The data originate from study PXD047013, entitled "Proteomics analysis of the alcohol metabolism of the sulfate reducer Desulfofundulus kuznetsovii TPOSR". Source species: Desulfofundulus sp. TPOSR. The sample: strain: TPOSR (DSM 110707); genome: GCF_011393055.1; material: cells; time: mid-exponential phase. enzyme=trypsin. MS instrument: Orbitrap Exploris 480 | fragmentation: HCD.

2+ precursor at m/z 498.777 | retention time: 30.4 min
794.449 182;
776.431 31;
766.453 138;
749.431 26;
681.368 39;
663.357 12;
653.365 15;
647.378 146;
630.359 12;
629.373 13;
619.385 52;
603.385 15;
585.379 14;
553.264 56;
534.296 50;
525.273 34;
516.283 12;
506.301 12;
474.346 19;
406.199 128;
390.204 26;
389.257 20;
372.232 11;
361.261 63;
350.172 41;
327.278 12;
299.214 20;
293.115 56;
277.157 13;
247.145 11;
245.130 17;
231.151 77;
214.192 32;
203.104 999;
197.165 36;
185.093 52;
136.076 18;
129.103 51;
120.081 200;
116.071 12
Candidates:
1. KIYELFPS (toss-up)
Identified fragments:
794.449 182 b6;
776.431 31 b6-H2O;
766.453 138 a6;
749.431 26 n/a;
681.368 39 n/a;
663.357 12 n/a;
653.365 15 n/a;
647.378 146 b5;
630.359 12 b5-NH3;
629.373 13 b5-H2O;
619.385 52 a5;
603.385 15 n/a;
585.379 14 n/a;
553.264 56 n/a;
534.296 50 b4;
525.273 34 n/a;
516.283 12 b4-H2O;
506.301 12 a4;
474.346 19 n/a;
406.199 128 internal-IYE;
390.204 26 internal-ELF;
389.257 20 n/a;
372.232 11 n/a;
361.261 63 n/a;
350.172 41 y3;
327.278 12 n/a;
299.214 20 n/a;
293.115 56 internal-YE;
277.157 13 internal-IY;
247.145 11 n/a;
245.130 17 internal-FP;
231.151 77 n/a;
214.192 32 a2;
203.104 999 y2;
197.165 36 n/a;
185.093 52 y2-H2O;
136.076 18 imm Y;
129.103 51 n/a;
120.081 200 imm F;
116.071 12 n/a